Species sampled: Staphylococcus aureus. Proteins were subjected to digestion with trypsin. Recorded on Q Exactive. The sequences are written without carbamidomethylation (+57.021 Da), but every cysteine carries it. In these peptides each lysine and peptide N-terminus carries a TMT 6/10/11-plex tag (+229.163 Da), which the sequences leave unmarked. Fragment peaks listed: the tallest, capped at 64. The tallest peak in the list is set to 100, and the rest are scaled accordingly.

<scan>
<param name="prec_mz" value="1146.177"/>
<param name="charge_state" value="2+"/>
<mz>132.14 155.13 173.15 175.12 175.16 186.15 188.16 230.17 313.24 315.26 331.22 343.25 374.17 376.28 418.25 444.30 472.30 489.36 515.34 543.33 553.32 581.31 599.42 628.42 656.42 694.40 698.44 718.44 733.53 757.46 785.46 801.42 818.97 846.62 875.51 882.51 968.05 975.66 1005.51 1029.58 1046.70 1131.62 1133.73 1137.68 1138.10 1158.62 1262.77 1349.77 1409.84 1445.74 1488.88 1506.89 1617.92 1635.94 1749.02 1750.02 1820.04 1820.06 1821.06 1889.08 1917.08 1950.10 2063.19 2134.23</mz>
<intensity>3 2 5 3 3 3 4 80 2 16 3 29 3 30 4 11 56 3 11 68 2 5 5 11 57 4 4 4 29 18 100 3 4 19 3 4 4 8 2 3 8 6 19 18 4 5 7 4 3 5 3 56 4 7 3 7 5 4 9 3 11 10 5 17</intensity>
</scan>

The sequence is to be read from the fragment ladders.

The precursor, m/z 1146.177 with charge state 2+, has neutral mass 2290.339 Da.

Beginning at water plus a proton (19.018), read the y ions from the C-terminus:
y1 376.28: +357.26 = K(+229.16)
y2 733.53: +357.25 = K(+229.16)
y3 846.62: +113.09 = L/I
y4 975.66: +129.04 = E
y5 1046.70: +71.04 = A
y6 1133.73: +87.03 = S
y7 1262.77: +129.04 = E
y8 1409.84: +147.07 = F
y9 1506.89: +97.05 = P
y10 1635.94: +129.05 = E
y11 1749.02: +113.08 = L/I
y12 1820.06: +71.04 = A
Between the last y ion and the whole peptide (MH+): 471.29 = a gap that could be E + L/I, after taking off the terminal +229.16

From the N-terminus, the b series, with one proton (1.007) as its origin:
b1 343.25: +342.24 = L/I with the terminal +229.16
b2 472.30: +129.05 = E
b3 543.33: +71.03 = A
b4 656.42: +113.09 = L/I
b5 785.46: +129.04 = E
b6 882.51: +97.05 = P
b7 1029.58: +147.07 = F
b8 1158.62: +129.04 = E
b? 1445.74: +287.12 = a gap that could be T + W
Remaining mass between the last b ion and MH+ - H2O: 827.60 = a stretch of undetermined residues

Peptide match LEALEPFESAEIKK; calc. mass 2290.339 Da. These steps cannot tell L from I.

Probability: 0.99
Ion assignments: y1 +K at 376.28, y2 +K at 733.53, y3 +I at 846.62, y4 +E at 975.66, y5 +A at 1046.70, y6 +S at 1133.73, y7 +E at 1262.77, y8 +F at 1409.84, y9 +P at 1506.89, y10 +E at 1635.94, y11 +L at 1749.02, y12 +A at 1820.06, b1 +L at 343.25, b2 +E at 472.30, b3 +A at 543.33, b4 +L at 656.42, b5 +E at 785.46, b6 +P at 882.51, b7 +F at 1029.58, b8 +E at 1158.62, b11 +SAE at 1445.74, y9-H2O at 1488.88, y10-H2O at 1617.92, a1 at 315.26, a2 at 444.30, a3 at 515.34, a4 at 628.42, a5 at 757.46, int. EPF at 374.17, whole tag at 230.17